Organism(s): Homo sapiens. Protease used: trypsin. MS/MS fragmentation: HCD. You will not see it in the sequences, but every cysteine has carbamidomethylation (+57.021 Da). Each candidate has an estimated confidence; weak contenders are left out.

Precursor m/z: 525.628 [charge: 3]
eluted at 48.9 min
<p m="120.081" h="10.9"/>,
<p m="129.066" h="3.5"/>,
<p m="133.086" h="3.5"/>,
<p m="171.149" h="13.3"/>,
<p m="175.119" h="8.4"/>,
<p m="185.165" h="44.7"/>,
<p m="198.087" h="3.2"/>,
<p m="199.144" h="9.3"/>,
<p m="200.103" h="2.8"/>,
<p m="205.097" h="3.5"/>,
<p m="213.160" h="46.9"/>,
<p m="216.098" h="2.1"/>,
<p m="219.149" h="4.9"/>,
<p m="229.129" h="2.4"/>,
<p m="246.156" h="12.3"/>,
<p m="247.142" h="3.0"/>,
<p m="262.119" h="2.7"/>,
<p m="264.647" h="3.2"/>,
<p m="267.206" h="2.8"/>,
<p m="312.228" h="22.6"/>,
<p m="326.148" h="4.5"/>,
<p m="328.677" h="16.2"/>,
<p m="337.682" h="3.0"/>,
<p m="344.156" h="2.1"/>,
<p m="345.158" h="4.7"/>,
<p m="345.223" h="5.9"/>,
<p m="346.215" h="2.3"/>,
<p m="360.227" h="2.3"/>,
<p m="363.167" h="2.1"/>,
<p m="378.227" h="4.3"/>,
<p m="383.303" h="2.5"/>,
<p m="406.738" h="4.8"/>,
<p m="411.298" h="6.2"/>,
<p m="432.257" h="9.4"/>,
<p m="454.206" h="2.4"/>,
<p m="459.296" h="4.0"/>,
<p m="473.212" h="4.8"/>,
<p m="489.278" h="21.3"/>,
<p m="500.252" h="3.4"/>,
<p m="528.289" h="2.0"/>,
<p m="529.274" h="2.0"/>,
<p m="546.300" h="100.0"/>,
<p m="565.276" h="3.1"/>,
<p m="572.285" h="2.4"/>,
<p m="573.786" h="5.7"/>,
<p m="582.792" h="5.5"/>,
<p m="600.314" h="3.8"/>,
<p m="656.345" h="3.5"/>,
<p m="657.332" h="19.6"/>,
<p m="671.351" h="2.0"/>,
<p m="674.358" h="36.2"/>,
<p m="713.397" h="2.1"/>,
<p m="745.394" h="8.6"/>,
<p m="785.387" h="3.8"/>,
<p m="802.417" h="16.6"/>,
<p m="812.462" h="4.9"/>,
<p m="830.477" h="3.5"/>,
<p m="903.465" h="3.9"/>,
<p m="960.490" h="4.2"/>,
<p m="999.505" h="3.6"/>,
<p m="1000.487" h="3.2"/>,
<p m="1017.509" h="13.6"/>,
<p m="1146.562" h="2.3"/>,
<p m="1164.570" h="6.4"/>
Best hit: LVVVFGGTGAQGGSVAR
Confidence: 99%
Elemental formula: C69H115N21O21 | Intensity explained: 91% | Cleavages seen: 15 of 16 | From protein: NmrA-like family domain-containing protein 1 (NMRAL1, Q9HBL8) | Species: Homo sapiens | Precursor neutral mass: 1573.862 Da | Residues the ladder does not order: L1-V2
Fragment matches: 120.08 (imm. F); 129.07 (int GA); 171.15 (int VV-CO); 175.12 (y_1); 185.17 (a_2); 198.09 (int GGT-H2O); 199.14 (int VV); 200.10 (int AQ); 205.10 (int FG); 213.16 (b_2); 216.10 (int GGT); 219.15 (int VF-CO); 229.13 (y_2-NH3); 246.16 (y_2); 247.14 (int VF); 262.12 (int FGG); 264.65 (y_6-H2O(2+)); 312.23 (b_3); 328.68 (y_7-H2O(2+)); 337.68 (y_7(2+)); 345.22 (y_3); 346.22 (int VVF); 363.17 (int FGGT); 383.30 (a_4); 411.30 (b_4); 432.26 (y_4); 489.28 (y_5); 500.25 (y_12-H2O(2+)); 528.29 (y_6-H2O); 529.27 (y_6-NH3); 546.30 (y_6); 573.79 (y_13-H2O(2+)); 582.79 (y_13(2+)); 656.35 (y_7-H2O); 657.33 (y_7-NH3); 674.36 (y_7); 745.39 (y_8); 785.39 (y_9-NH3); 802.42 (y_9); 812.46 (b_9-H2O); 830.48 (b_9); 903.47 (y_10); 960.49 (y_11); 999.51 (y_12-H2O); 1000.49 (y_12-NH3); 1017.51 (y_12); 1146.56 (y_13-H2O); 1164.57 (y_13)